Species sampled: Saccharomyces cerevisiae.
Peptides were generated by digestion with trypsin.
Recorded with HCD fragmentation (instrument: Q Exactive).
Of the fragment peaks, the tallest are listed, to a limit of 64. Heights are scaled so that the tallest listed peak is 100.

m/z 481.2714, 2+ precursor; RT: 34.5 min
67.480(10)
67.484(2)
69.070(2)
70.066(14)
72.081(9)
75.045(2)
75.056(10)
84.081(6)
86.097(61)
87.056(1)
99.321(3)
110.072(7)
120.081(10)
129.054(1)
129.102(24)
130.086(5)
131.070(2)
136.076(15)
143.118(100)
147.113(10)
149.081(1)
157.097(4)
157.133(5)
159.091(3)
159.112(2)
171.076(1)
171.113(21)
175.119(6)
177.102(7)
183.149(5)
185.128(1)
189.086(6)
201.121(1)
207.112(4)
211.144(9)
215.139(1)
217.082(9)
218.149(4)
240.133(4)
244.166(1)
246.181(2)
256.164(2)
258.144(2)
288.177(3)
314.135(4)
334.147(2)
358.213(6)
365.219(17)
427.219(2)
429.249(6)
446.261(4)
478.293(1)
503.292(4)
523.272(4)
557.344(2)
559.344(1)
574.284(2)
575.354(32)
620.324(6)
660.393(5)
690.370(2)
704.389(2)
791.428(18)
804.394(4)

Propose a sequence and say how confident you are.
GISEPIFAK
Assignment confidence: confident
Other possibilities: none in contention

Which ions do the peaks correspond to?
70.07 immonium P
84.08 immonium K-NH3
86.10 immonium L/I
120.08 immonium F
129.10 y1-H2O
130.09 y1-NH3
143.12 a2
147.11 y1
171.11 b2
183.15 int. PI-CO
189.09 int. SE-CO
201.12 y2-NH3
211.14 int. PI
217.08 int. SE
218.15 y2
240.13 b3-H2O
258.14 b3
288.18 y5²⁺
314.14 int. SEP
358.21 int. PIF
365.22 y3
427.22 int. ISEP
429.25 int. PIFA
575.35 y5
704.39 y6
791.43 y7

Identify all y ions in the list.
y1, y2, y3, y5, y6 and y7.

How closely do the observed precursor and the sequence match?
Taking 481.2713 as the calculated m/z, the error equals +0.2 ppm.